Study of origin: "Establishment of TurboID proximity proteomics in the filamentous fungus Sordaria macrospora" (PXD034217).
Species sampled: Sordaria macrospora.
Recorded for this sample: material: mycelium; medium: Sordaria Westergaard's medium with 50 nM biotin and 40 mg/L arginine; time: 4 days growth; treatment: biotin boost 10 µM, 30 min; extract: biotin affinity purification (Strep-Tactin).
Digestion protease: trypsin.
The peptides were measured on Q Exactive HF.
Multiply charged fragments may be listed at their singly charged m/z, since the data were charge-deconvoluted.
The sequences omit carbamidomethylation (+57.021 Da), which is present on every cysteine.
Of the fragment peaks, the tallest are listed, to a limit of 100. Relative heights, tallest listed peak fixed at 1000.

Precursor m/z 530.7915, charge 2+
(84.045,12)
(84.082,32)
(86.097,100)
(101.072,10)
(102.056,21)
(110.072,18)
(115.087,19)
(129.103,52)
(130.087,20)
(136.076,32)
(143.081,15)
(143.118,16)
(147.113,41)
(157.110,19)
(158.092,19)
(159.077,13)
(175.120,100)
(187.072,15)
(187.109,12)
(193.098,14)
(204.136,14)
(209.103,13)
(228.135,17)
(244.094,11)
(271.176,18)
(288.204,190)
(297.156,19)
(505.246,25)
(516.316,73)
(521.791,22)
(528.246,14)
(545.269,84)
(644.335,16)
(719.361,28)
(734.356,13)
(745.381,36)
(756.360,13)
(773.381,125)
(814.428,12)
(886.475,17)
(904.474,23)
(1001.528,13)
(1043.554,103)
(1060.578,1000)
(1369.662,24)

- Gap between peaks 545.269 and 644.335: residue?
  gap=99.066; residue=valine (V); residue mass=99.068

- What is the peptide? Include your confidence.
  - RSVSDVEIR 0.99

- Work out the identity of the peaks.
  1060.578 (precursor+), 288.204 (y2+), 773.381 (b7+), 86.097 (L/I immonium), 175.120 (y1+), 545.269 (b5+), 516.316 (y4+), 745.381 (a7+), 904.474 (y8+), 521.791 (precursor-H2O++), 102.056 (E immonium), 157.110 (y1-H2O+), 158.092 (y1-NH3+), 271.176 (y2-NH3+), 644.335 (b6+), 528.246 (b5-NH3+), 756.360 (b7-NH3+), 84.045 (E-H2O immonium)